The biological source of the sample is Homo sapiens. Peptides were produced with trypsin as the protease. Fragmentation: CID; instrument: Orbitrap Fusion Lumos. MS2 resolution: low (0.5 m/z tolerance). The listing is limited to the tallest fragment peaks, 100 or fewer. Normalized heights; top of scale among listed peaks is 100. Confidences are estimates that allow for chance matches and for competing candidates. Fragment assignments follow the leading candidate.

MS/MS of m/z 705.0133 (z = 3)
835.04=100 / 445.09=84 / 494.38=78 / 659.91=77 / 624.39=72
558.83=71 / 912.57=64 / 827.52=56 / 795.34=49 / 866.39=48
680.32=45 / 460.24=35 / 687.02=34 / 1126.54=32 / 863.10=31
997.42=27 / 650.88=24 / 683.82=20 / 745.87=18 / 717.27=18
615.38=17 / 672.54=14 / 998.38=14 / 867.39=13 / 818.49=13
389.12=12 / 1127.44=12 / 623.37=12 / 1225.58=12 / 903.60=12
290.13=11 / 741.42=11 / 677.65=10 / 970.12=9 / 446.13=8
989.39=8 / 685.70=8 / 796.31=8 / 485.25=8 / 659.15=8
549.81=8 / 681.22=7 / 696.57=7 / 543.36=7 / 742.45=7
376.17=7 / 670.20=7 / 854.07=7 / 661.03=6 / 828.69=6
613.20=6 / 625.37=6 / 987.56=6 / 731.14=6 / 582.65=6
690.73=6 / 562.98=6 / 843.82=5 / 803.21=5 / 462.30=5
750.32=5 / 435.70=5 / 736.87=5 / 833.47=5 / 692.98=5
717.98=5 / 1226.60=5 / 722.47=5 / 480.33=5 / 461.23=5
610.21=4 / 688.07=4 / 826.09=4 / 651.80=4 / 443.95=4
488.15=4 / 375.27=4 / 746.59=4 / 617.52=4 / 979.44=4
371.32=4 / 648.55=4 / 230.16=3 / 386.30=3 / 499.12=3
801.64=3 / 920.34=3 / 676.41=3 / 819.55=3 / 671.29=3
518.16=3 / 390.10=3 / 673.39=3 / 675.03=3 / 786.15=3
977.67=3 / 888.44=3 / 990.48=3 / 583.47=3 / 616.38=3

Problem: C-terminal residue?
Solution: Arginine, i.e. R.

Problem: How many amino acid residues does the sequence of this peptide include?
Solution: Peptide length = 18 residues.

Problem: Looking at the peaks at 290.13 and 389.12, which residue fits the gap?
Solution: For a gap of 98.99, the match is valine (V), with residue mass 99.07.

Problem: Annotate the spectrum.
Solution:
m/z 290.13: y2
m/z 389.12: y3
m/z 390.10: y3 isotope
m/z 445.09: b7++ or b2
m/z 460.24: y4
m/z 461.23: y4 isotope
m/z 494.38: b8++
m/z 558.83: b9++
m/z 615.38: b10-H2O++
m/z 623.37: y5
m/z 624.39: b10++
m/z 650.88: b11-H2O++
m/z 659.91: b11++
m/z 680.32: y6
m/z 681.22: y6 isotope
m/z 687.02: y12++
m/z 717.27: b12++
m/z 722.47: y13++
m/z 741.42: b6
m/z 745.87: b13++
m/z 795.34: y7
m/z 796.31: y7 isotope
m/z 818.49: b14-H2O++
m/z 827.52: b14++
m/z 835.04: y16++
m/z 863.10: b15++
m/z 866.39: y8
m/z 867.39: y8 isotope
m/z 888.44: b7
m/z 903.60: b16-H2O++
m/z 912.57: b16++
m/z 970.12: b17++
m/z 987.56: b8
m/z 997.42: y9
m/z 998.38: y9 isotope
m/z 1126.54: y10
m/z 1127.44: y10 isotope
m/z 1225.58: y11
m/z 1226.60: y11 isotope

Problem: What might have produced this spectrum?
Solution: SK[+229.1629]PGAAM[+15.9949]VEMADGYAVDR
Match confidence: 99%

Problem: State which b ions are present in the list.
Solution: b6, b7, b8, b9, b10, b11, b12, b13, b14, b15, b16 and b17.

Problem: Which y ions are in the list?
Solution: y2, y3, y4, y5, y6, y7, y8, y9, y10, y11, y12, y13 and y16.

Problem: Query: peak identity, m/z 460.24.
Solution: m/z 460.24 is assigned as y4, that is, the last 4 residues (AVDR), charge 1+.